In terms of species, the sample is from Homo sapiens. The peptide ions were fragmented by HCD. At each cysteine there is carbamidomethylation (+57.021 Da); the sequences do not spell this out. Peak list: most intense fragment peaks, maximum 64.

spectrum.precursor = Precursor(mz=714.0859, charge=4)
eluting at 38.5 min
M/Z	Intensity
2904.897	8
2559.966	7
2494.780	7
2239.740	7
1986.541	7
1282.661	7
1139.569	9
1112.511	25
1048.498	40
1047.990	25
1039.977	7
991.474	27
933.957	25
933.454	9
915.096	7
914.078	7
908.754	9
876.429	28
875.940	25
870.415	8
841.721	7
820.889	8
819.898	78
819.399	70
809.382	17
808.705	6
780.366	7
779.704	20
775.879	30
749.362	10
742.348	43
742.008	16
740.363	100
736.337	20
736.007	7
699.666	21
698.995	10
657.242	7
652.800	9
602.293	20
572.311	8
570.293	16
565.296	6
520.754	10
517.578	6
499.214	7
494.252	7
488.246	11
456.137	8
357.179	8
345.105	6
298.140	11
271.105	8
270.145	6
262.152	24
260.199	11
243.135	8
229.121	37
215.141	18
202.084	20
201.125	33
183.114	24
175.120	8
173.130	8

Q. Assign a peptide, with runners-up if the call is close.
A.
#1 LDSNSLENDDLSAPGREPGHFNPESR 99%

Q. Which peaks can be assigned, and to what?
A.
* 175.120 = y1+
* 262.152 = y2+
* 488.246 = y4+
* 602.293 = y5+
* 749.362 = y6+
* 520.754 = y9++
* 740.363 = y13++
* 775.879 = y14++
* 819.399 = y15++
* 875.940 = y16++
* 933.454 = y17++
* 1047.990 = y19++
* 698.995 = y19+++
* 1112.511 = y20++
* 742.008 = y20+++
* 779.704 = y21+++
* 914.078 = y25+++
* 229.121 = b2+
* 298.140 = b3-H2O+
* 499.214 = b5-H2O+
* 201.125 = a2+
* 202.084 = int(SN)
* 215.141 = int(LE-CO)
* 243.135 = int(LE)
* 345.105 = int(NDD)
* 357.179 = int(LEN)
* 819.898 = y15++ isotope
* 1048.498 = y19++ isotope